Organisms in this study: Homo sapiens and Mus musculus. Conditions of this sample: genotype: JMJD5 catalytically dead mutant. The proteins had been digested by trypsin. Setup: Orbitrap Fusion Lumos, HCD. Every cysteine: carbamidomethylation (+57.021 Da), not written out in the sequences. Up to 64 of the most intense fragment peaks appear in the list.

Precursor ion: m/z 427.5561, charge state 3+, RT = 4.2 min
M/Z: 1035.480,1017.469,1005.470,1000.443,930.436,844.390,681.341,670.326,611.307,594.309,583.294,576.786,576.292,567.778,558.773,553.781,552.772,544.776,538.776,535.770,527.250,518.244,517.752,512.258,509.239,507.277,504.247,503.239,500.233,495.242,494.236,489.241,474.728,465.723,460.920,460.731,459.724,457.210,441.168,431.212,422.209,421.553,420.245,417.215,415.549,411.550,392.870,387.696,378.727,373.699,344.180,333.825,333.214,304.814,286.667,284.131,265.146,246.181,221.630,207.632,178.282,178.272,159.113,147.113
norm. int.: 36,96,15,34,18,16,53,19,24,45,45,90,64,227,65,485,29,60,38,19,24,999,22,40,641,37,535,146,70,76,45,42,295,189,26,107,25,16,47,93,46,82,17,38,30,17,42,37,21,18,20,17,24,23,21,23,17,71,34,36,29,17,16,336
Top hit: RRESASSSSSVK
Chance of being right: 99%
Runners-up: nothing close
Modified residues: none
Elemental formula: C49H89N19O21
Mass error: -1.2 ppm
Matched intensity: 68%
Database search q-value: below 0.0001
Precursor neutral mass: 1279.646 Da
Order not shown by the fragments: R1-E3
Fragment matches:
ion	m/z
y1	147.113
b3²⁺	221.630
y2	246.181
b4²⁺	265.146
y3	333.214
b6²⁺	344.180
b7²⁺	387.696
y4	420.245
precursor-H2O³⁺	421.553
b8-H2O²⁺	422.209
b8²⁺	431.212
b9-H2O²⁺	465.723
b9²⁺	474.728
y5	507.277
b10-H2O²⁺	509.239
b4-NH3	512.258
b10²⁺	518.244
y11-H2O²⁺	553.781
b11-H2O²⁺	558.773
b11²⁺	567.778
b5-NH3	583.294
y6	594.309
b6-NH3	670.326
y7	681.341
b8-NH3	844.390
b9-H2O	930.436
b10-H2O	1017.469
b10	1035.480